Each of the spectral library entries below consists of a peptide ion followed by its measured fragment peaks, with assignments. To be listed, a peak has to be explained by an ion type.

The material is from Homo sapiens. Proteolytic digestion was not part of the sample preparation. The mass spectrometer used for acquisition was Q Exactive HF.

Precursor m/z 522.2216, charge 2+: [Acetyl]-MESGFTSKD
1. 74.061,99 <imm. T>
2. 84.045,355 <imm. E-18>
3. 84.081,352 <imm. K-17>
4. 102.055,856 <imm. E>
5. 104.053,691 <imm. M>
6. 120.081,603 <imm. F>
7. 134.045,168 <y1>
8. 146.063,999 <a1>
9. 174.058,675 <b1>
10. 262.140,324 <y2>
11. 303.100,143 <b2>
12. 317.182,78 <internal-TSK>
13. 318.653,70 <y6-18(2+)>
14. 349.170,262 <y3>
15. 429.143,91 <b4-18>
16. 450.218,305 <y4>
17. 654.313,110 <y6>
18. 741.343,170 <y7>
19. 870.382,81 <y8>
Match confidence: 99%

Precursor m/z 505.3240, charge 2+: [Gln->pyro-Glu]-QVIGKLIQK
1. 72.081,260 <imm. V>
2. 84.045,175 <a1>
3. 84.081,515 <imm. K-17>
4. 86.097,999 <imm. L/I>
5. 101.071,90 <imm. Q>
6. 129.102,577 <y1-18>
7. 130.086,258 <y1-17>
8. 147.113,367 <y1>
9. 183.112,358 <a2>
10. 257.161,78 <y2-18>
11. 258.144,107 <y2-17>
12. 275.172,64 <y2>
13. 388.255,67 <y3>
14. 400.274,73 <y7(2+)>
15. 412.293,55 <internal-IGKL>
16. 501.340,50 <y4>
17. 604.383,59 <b6-18>
18. 622.393,79 <b6>
19. 686.454,171 <y6>
Match confidence: 99%

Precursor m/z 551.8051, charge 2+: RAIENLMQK
1. 84.045,203 <imm. E-18>
2. 84.081,493 <imm. K-17>
3. 86.097,999 <imm. L/I>
4. 87.056,108 <imm. N>
5. 101.071,231 <imm. Q>
6. 101.108,46 <imm. K>
7. 102.055,44 <imm. E>
8. 104.053,446 <imm. M>
9. 129.102,668 <y1-18>
10. 130.086,287 <y1-17>
11. 147.113,454 <y1>
12. 243.133,59 <internal-IE>
13. 257.161,132 <y2-18>
14. 258.145,264 <y2-17>
15. 260.108,35 <internal-MQ>
16. 275.171,76 <y2>
17. 406.212,47 <y3>
18. 470.276,82 <b4>
19. 542.802,43 <precursor-18(2+)>
20. 543.292,109 <precursor-17(2+)>
21. 584.314,275 <b5>
22. 669.406,207 <a6>
23. 697.400,384 <b6>
24. 800.444,214 <a7>
25. 828.440,305 <b7>
26. 956.501,126 <b8>
Match confidence: 99%